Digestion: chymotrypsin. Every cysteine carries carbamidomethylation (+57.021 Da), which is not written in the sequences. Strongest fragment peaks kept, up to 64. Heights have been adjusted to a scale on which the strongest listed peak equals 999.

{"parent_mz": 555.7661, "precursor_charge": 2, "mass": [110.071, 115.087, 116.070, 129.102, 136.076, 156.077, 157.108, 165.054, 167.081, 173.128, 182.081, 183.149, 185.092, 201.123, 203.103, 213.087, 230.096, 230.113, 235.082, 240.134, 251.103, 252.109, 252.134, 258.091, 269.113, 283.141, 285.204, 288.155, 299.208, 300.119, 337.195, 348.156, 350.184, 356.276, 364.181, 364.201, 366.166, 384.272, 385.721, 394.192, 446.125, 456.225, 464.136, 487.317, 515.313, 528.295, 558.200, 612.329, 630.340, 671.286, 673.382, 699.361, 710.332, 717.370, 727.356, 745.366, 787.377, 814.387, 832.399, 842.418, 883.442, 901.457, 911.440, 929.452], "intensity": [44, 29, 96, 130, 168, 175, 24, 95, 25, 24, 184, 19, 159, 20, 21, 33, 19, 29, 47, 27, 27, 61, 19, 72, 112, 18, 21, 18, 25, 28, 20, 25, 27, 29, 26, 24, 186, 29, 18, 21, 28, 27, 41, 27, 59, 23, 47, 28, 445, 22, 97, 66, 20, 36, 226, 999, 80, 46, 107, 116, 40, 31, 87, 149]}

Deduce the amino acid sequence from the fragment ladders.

The neutral mass calculated from the precursor m/z 555.7661 and charge 2+ is 1109.518 Da.

y series read C-terminus first; origin at water plus a proton (19.018):
y1 182.081: +163.063 = Y
y2 269.113: +87.032 = S
y3 366.166: +97.053 = P
Remainder from the last y ion to MH+: 744.36 = a gap (residues unknown)

b-ion series, N-terminus onward, starting at 1.007 (a proton):
b2 285.204: +284.197 = a gap that may be K + R (this step gives no order)
b3 384.272: +99.068 = V
b4 515.313: +131.041 = M
b5 630.340: +115.027 = D
b6 745.366: +115.026 = D
b7 842.418: +97.052 = P
b8 929.452: +87.034 = S
Delta mass, final b ion to full peptide (MH+ minus water): 163.06 = Y

These steps get as far as <gap 284.197>VMDDPSY, leaving the gaps open.

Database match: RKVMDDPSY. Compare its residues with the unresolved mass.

284.197 Da is RK, whose residues add up to 284.196.
Its calculated mass is 1109.518 Da, and the precursor gives 1109.518.

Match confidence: 99%
Peak assignments:
immonium Y 136.076
int PS-H2O 167.081
y1 182.081
int PS 185.092
int DP 213.087
y2-H2O 251.103
y2 269.113
b2 285.204
int DPS 300.119
y3-H2O 348.156
a3 356.276
b6-H2O^2+ 364.181
y3 366.166
b3 384.272
b8-H2O^2+ 456.225
a4 487.317
b4 515.313
b5-H2O 612.329
b5 630.340
a6 717.370
b6-H2O 727.356
b6 745.366
b7 842.418
a8 901.457
b8-H2O 911.440
b8 929.452